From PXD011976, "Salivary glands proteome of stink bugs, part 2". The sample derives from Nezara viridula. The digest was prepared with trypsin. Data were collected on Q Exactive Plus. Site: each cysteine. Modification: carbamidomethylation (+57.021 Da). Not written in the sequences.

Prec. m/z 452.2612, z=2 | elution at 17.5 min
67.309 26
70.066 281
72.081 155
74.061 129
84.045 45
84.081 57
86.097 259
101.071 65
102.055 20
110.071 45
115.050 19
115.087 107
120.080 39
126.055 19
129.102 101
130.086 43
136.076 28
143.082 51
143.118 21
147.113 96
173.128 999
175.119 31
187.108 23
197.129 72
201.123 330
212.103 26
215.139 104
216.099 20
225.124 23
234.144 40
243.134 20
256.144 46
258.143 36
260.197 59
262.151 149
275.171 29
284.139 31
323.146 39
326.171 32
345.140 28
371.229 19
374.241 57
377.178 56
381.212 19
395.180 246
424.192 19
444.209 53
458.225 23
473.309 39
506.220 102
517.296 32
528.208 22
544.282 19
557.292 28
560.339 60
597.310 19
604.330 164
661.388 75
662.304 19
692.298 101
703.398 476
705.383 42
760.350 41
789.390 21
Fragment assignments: 147.113: y1; 260.197: y2; 517.296: y4; 604.330: y5; 703.398: y6; 201.123: b2; 129.102: y1-H2O; 130.086: y1-NH3; 371.229: y3-H2O; 74.061: a1; 173.128: a2; 187.108: internal VS; 216.099: internal SQ; 345.140: internal SQE; 444.209: internal VSQE; 458.225: internal SQEL; 72.081: imm V; 84.045: imm E-H2O; 84.081: imm K-NH3; 86.097: imm L/I; 101.071: imm Q; 102.055: imm E
Proposed peptides:
* TVVSQELK, firm
PTMs: none
Elemental formula: C39H70N10O14
Share of listed intensity explained: 58%
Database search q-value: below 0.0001
Protein: UDP-glucose:glycoprotein glucosyltransferase (NEZAVI_LOCUS8455, A0A9P0HBH6)
Residues: 339-346
Protein's organism: Nezara viridula
Observed mass: 902.508 Da
Looks chimeric with: ELTSVVQK, charge 2, m/z 452.26; its peaks: 243.134: b2; 275.171: y2; 374.241: y3; 473.309: y4; 560.339: y5; 661.388: y6